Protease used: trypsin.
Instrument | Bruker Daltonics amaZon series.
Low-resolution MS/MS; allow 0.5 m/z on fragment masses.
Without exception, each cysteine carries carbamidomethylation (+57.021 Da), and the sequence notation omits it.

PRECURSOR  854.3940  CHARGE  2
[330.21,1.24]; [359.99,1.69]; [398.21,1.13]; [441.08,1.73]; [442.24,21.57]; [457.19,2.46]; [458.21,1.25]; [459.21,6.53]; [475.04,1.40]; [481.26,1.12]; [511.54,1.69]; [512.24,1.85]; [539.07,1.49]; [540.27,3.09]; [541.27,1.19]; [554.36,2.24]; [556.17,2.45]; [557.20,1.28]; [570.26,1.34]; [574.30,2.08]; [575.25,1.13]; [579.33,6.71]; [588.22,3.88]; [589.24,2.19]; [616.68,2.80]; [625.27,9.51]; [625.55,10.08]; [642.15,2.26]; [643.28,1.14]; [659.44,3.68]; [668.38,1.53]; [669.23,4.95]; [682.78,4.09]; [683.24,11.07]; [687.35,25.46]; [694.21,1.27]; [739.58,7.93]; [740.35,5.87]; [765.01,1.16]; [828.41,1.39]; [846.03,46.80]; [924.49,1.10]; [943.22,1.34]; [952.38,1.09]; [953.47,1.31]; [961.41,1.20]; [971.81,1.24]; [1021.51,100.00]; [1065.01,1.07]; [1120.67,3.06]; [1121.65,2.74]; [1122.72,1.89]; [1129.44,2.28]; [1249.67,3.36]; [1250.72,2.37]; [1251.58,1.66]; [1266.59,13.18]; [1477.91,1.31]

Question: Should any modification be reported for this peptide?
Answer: No, there is none to report.

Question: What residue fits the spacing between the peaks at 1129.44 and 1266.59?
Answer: They sit 137.15 apart, and that matches histidine (H) (residue mass 137.06).

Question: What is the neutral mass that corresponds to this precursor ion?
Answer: 1706.773 Da [(m/z − 1.00728) × 2].

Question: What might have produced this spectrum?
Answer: MVLDEVPANCHPLGR
Posterior probability: 99%
Also possible: -

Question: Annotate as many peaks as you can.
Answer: y4 at 442.24, b4 at 459.21, y5 at 579.33, b5 at 588.22, y11²⁺ at 625.55, a6 at 659.44, b6-H2O at 669.23, y12²⁺ at 683.24, b6 at 687.35, y9 at 1021.51, y10 at 1120.67, y10 13C at 1121.65, b10 at 1129.44, y11 at 1249.67, y11 13C at 1250.72, b11 at 1266.59

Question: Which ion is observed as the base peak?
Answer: For m/z 1021.51, the assignment is y9: the last 9 residues (PANCHPLGR), charge 1+.